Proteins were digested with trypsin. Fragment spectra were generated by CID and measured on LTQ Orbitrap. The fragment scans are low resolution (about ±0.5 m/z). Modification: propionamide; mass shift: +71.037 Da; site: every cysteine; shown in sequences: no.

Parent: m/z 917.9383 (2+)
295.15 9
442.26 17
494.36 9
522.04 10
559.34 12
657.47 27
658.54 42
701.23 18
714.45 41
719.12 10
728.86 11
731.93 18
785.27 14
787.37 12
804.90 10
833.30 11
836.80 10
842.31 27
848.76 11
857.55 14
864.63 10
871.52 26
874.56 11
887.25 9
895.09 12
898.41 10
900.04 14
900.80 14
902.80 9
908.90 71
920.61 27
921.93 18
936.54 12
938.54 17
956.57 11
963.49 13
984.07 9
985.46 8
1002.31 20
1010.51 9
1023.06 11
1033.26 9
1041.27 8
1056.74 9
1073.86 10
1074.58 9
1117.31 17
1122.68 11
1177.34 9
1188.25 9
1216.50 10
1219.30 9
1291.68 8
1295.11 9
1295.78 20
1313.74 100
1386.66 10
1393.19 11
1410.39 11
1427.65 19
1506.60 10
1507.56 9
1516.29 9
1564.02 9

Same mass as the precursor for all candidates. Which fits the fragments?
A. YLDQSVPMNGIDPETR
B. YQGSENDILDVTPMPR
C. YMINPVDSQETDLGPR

Best fit: C
Matched b and y ions per candidate: 3 for A, 3 for B and 20 for C.

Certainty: 0.99
Fragment annotation:
- 295.15: b2
- 442.26: y4
- 494.36: a4
- 522.04: b4
- 559.34: y10^2+
- 657.47: y12^2+
- 658.54: y6
- 701.23: b6-17
- 714.45: y13^2+
- 787.37: y7
- 833.30: b7
- 898.41: y8-17
- 908.90: precursor-18^2+
- 985.46: y9-17
- 1002.31: y9
- 1117.31: y10
- 1177.34: b10
- 1216.50: y11
- 1313.74: y12
- 1427.65: y13
- 1506.60: b13
- 1507.56: b13 isotope